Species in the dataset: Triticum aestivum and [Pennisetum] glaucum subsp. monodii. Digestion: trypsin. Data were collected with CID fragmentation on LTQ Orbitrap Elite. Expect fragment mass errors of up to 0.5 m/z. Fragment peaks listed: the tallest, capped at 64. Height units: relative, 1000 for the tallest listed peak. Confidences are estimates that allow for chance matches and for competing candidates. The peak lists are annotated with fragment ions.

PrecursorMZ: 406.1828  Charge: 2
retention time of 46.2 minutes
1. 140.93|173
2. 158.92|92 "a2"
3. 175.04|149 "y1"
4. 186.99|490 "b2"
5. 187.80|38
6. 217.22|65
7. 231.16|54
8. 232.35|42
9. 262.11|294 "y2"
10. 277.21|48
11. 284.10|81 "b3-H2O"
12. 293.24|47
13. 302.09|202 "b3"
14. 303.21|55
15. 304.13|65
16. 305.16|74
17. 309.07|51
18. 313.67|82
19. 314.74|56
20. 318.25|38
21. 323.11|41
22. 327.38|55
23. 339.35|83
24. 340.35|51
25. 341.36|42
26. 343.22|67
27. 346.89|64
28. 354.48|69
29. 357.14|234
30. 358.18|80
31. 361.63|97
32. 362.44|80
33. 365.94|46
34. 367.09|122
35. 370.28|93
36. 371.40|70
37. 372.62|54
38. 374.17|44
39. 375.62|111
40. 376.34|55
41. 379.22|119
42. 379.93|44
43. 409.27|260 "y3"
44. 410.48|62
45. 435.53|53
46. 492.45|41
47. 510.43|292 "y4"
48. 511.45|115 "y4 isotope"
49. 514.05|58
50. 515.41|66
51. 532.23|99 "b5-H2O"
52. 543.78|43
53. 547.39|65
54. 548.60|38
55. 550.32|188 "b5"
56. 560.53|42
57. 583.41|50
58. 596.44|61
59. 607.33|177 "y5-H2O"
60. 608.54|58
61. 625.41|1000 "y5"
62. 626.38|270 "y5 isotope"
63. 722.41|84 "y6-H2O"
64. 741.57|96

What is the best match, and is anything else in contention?
ADDTFSR (99%)

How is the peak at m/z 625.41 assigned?
At m/z 625.41 the ion is y5, which denotes the last 5 residues (DTFSR), charge 1+.

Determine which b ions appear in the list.
b2, b3 and b5.